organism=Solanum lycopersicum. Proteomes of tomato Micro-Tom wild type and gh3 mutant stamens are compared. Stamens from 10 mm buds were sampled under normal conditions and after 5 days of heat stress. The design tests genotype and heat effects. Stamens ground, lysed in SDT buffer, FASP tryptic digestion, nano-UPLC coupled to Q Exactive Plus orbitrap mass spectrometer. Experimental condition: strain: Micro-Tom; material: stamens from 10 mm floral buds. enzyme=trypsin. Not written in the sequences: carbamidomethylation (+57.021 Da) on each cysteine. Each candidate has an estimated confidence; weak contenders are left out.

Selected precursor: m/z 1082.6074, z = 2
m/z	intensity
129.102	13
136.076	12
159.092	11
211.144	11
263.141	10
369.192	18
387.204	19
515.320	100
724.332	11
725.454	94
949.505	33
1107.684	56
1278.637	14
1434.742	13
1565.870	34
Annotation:
515.320 y5+
725.454 y7+ +PI
1107.684 y11+
1565.870 y15+
387.204 b3+ +IWS
129.102 y1-H2O+
369.192 b3-H2O+
211.144 internal PI
159.092 imm. W
Proposed sequence: IWSLVSQNEPSVVPIPLASK
Match probability: 0.90
Competing matches: nothing close
Modifications: none; Mass error: +2.9 ppm; Cleavages seen: 5 of 19; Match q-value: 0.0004; Source protein: TOG domain-containing protein (LOC101246338, A0A3Q7G4A9); Protein positions: 497-516; Residues the ladder does not order: I1-S3, L4-V5, S6-E9, P10-V13, P14-I15, P16-K20